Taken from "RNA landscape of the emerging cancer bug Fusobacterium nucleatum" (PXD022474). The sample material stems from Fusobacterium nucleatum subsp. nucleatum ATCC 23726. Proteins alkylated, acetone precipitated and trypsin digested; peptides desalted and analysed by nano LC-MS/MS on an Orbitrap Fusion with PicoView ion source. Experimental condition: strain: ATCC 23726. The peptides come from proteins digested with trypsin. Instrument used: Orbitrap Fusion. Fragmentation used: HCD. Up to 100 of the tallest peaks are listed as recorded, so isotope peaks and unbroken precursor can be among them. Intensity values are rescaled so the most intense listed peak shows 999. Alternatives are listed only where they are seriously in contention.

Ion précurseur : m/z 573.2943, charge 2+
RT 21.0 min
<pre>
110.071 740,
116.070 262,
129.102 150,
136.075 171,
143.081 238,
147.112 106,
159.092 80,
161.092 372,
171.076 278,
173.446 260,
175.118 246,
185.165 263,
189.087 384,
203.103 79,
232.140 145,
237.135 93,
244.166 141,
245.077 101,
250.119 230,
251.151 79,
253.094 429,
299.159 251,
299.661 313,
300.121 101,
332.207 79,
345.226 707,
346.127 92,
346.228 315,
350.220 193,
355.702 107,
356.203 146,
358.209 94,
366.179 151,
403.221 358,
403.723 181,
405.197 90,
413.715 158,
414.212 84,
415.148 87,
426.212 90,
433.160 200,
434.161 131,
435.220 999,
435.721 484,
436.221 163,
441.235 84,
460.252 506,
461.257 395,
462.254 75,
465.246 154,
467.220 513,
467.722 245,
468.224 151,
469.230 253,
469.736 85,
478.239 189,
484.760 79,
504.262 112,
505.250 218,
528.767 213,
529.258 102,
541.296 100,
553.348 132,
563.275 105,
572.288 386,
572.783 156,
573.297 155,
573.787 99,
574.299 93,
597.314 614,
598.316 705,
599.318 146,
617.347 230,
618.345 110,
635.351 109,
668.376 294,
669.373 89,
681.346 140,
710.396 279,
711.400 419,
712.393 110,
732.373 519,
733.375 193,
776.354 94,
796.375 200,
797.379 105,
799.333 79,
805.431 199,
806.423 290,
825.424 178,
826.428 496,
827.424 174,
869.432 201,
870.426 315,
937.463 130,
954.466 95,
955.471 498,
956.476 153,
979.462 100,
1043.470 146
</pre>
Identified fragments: y(1) = 175.12 | y(5) = 681.35 | y(6) = 796.38 | y(7)^2 = 467.22 | b(3) = 350.22 | b(4) = 465.25 | y(3)-64 = 405.20 | y(4)-64 = 504.26 | y(5)-64 = 617.35 | y(6)-64 = 732.37 | y(7)-64 = 869.43 | y(7)-64^2 = 435.22 | b(3)-18 = 332.21 | b(7)-18 = 806.42 | a(2) = 185.17 | prec-64^2 = 541.30 | prec^2 = 573.30 | imm. H = 110.07 | y(7)-64^2+i = 435.72 | y(7)-64^2+2i = 436.22 | y(7)^2+i = 467.72 | y(7)^2+2i = 468.22 | y(5)-64+i = 618.35 | y(6)-64+i = 733.38 | y(6)+i = 797.38
Peptide call: LVHDLVM[+15.9949]M[+15.9949]R
Confidence in the match: 0.99
Elemental formula: C48H84N14O14S2
Calculated mass: 1144.5733 Da
Precursor error: +0.7 ppm
From protein: L-lysine 2,3-aminomutase (kamA, Q8RHX4)
Taxon: Fusobacterium nucleatum
Neutral mass: 1144.574 Da
Order not fixed by the main ion series: L1-V2, L5-M8
Probably co-isolated: STEDLHDLGR (2+, m/z 571.78): b(2) = 189.09 | y(2) = 232.14 | y(3) = 345.23 | b(4) = 433.16 | y(4) = 460.25 | y(5) = 597.31 | y(6) = 710.40 | y(7) = 825.42 | y(8) = 954.47